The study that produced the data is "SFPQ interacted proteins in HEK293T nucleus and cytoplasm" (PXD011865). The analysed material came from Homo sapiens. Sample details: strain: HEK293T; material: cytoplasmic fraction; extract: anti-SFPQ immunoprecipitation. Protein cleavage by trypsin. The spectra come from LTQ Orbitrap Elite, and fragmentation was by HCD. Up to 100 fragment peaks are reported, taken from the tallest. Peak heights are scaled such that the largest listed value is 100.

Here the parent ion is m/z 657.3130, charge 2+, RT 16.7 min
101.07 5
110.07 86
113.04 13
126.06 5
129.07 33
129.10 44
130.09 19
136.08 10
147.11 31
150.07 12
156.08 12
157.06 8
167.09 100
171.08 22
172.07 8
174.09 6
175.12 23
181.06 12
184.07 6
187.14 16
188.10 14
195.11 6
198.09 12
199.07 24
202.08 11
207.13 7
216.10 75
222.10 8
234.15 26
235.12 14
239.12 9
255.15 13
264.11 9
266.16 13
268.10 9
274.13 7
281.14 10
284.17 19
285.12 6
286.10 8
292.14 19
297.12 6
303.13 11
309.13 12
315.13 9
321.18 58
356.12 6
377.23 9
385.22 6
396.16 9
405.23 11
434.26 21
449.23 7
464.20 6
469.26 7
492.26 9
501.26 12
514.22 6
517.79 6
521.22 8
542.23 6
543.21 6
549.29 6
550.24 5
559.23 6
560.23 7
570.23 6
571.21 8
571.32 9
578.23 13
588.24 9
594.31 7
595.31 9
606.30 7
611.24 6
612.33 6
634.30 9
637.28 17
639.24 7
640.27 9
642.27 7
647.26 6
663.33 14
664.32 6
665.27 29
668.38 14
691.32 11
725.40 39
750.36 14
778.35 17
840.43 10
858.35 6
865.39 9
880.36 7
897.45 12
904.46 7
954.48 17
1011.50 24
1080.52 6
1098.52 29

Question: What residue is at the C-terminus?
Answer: K, lysine.

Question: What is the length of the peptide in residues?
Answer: A total of 14 residues.

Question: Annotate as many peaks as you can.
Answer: 147.11 [y1 +K]; 234.15 [y2 +S]; 321.18 [y3 +S]; 434.26 [y4 +I]; 571.32 [y5 +H]; 668.38 [y6 +P]; 725.40 [y7 +G]; 840.43 [y8 +D]; 897.45 [y9 +G]; 449.23 [y9^2]; 954.48 [y10 +G]; 1011.50 [y11 +G]; 1098.52 [y12 +S]; 216.10 [b2 +TN]; 303.13 [b3 +S]; 880.36 [b10]; 129.10 [y1-18]; 130.09 [y1-17]; 1080.52 [y12-18]; 198.09 [b2-18]; 199.07 [b2-17]; 285.12 [b3-18]; 286.10 [b3-17]; 571.21 [b7-18]; 188.10 [a2]; 172.07 [internal-GGG]; 184.07 [internal-SGG-18]; 202.08 [internal-SGG]; 292.14 [internal-GPH]; 405.23 [internal-GPHI]; 110.07 [imm H]

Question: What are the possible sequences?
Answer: TNSGGGDGPHISSK
Reliability: 99%
Lower-ranked matches: none